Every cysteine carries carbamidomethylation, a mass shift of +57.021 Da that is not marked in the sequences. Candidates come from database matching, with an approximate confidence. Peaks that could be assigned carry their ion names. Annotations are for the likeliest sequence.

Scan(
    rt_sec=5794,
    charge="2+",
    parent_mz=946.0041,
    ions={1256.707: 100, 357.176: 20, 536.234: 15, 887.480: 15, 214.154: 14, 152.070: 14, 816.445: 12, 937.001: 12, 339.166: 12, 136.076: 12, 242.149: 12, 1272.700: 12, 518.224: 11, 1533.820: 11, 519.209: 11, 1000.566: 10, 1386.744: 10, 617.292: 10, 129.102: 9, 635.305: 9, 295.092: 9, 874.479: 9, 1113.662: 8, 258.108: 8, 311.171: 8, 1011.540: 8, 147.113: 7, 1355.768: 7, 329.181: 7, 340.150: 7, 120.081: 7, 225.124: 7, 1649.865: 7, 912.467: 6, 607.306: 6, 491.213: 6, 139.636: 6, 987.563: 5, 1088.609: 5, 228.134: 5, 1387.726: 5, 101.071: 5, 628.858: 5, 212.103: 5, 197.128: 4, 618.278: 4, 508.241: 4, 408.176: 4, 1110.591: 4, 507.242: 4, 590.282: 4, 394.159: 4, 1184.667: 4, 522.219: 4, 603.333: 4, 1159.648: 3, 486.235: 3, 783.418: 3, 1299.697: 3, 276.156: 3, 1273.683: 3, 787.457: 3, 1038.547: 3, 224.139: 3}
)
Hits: none found

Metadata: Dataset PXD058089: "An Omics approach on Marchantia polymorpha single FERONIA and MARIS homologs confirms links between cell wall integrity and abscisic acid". The sample was prepared from Marchantia polymorpha. Digestion enzyme: trypsin. Spectra from Q Exactive Plus, fragmentation method HCD.